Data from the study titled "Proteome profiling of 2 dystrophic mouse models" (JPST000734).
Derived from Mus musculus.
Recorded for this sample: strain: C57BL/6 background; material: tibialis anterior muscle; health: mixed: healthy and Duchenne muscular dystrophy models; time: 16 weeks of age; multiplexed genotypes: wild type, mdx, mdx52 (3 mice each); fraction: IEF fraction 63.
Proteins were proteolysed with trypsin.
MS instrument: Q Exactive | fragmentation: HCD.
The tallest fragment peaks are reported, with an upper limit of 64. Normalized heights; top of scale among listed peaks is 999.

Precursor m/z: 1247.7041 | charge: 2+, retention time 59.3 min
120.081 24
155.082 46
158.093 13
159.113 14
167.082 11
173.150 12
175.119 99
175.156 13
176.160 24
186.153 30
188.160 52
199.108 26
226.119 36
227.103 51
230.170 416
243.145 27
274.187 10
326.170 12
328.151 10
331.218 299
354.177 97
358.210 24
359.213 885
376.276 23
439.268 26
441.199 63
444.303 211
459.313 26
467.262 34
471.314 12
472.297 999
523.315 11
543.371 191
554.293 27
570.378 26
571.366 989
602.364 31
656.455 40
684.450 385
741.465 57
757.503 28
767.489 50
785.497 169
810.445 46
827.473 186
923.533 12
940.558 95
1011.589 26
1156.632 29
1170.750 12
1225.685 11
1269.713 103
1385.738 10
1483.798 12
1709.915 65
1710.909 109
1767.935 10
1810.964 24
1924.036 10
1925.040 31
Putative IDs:
- [+229.1629]-ELVITPEVDLSEIPGAQISVR, 0.99
Modified residues: a TMT 6/10/11-plex tag on the N-terminus
Calculated monoisotopic mass: 2493.3893 Da
Mass error: +1.7 ppm
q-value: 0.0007
Species: Mus musculus
Order taken from the database: P6-E7, V8-D9, S11-E12, P14-A16, Q17-S19
Labelled peaks: {"y1": 175.12, "y2": 274.19, "y5": 602.36, "y8": 827.47, "y9": 940.56, "y11": 1156.63, "y12": 1269.71, "y16": 1709.92, "y17": 1810.96, "y18": 1924.04, "b1": 359.21, "b2": 472.30, "b3": 571.37, "b4": 684.45, "b5": 785.50, "b7": 1011.59, "b9": 1225.69, "y1-NH3": 158.09, "y8-NH3": 810.45, "y9-NH3": 923.53, "b5-H2O": 767.49, "a1": 331.22, "a2": 444.30, "a3": 543.37, "a4": 656.46, "a5": 757.50, "PG internal": 155.08, "TP internal": 199.11, "PGA internal": 226.12, "PE internal": 227.10, "PEV internal": 326.17, "TPE internal": 328.15, "PGAQ internal": 354.18, "PEVD internal": 441.20, "PGAQI internal": 467.26, "PGAQIS internal": 554.29, "tag ion": 230.17, "y16 M+1": 1710.91}